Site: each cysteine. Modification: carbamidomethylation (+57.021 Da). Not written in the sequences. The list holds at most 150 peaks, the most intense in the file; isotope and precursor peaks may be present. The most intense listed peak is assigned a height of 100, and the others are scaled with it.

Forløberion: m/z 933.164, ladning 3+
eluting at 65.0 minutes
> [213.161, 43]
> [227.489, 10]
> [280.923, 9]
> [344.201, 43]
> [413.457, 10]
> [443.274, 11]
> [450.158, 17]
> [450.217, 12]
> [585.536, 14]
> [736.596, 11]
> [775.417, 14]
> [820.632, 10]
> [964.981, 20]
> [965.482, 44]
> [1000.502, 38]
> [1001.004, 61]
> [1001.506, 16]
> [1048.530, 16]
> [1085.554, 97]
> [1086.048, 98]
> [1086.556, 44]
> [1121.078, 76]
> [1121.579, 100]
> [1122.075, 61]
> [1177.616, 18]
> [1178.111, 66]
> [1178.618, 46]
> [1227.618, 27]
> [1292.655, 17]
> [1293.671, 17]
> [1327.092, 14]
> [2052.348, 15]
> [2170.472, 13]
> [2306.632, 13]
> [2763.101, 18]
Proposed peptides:
1) VLMVLAGLASSTADIQHNTVHYGSALK at M+1: high
Share of listed intensity explained: 82% | Bonds covered: 8 of 26 | Neutral mass: 2796.470 Da (M+1 peak) | Stretches of unproven order: V1-L2, G7-L8, S10-V20, H21-K27
Annotated peaks: y_7 775.42 | y_18^2 964.98 | y_19^2 +A 1000.50 | y_21^2 +GL 1085.55 | y_22^2 +A 1121.08 | y_23^2 +L 1177.62 | y_25^2 +MV 1292.66 | b_2 +VL 213.16 | b_3 +M 344.20 | b_4 +V 443.27 | y_20-17^2 1048.53 | y_18^2+i 965.48 | y_19^2+i 1001.00 | y_19^2+2i 1001.51 | y_21^2+i 1086.05 | y_21^2+2i 1086.56 | y_22^2+i 1121.58 | y_22^2+2i 1122.08 | y_23^2+i 1178.11 | y_23^2+2i 1178.62

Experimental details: Sample species: Homo sapiens. Proteolysis: trypsin. MS2 fragmentation method: HCD.